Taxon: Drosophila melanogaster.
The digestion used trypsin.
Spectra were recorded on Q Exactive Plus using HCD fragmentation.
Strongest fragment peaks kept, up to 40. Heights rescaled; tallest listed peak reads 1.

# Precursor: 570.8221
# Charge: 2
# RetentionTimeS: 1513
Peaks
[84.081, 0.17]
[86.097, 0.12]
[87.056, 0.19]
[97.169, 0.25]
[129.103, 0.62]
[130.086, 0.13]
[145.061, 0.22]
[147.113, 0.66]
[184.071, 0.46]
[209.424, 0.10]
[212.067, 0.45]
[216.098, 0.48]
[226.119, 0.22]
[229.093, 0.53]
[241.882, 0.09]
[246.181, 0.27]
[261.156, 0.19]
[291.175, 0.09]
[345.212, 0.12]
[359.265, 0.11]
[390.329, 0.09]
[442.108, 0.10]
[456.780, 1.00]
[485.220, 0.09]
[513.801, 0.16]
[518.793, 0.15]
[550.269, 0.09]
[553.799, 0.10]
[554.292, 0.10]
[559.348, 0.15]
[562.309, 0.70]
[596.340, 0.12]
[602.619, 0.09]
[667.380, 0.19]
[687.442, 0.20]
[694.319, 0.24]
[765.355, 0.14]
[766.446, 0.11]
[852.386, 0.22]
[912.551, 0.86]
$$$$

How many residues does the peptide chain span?
10 residues long.

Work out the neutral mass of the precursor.
The calculation (m/z − 1.00728) × 2 returns 1139.630 Da.

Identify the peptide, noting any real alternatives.
NNPQKAEIVK
Assignment confidence: 99%

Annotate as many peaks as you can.
84.081 [imm K-NH3]; 86.097 [imm L/I]; 87.056 [a1]; 129.103 [y1-H2O]; 130.086 [y1-NH3]; 147.113 [y1]; 212.067 [b2-NH3]; 226.119 [internal-PQ]; 229.093 [b2]; 246.181 [y2]; 359.265 [y3]; 456.780 [y8++]; 513.801 [y9++]; 554.292 [internal-PQKAE]; 559.348 [y5]; 562.309 [parent-NH3++]; 667.380 [internal-PQKAEI]; 687.442 [y6]; 765.355 [b7-NH3]; 912.551 [y8]

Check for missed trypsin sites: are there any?
1, located after K5.

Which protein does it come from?
LD23647p (Dmel\CG5787, Q9VK59), residues 489 to 498.

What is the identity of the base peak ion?
m/z 456.780 is assigned as y8++, that is, the last 8 residues (PQKAEIVK), charge 2+.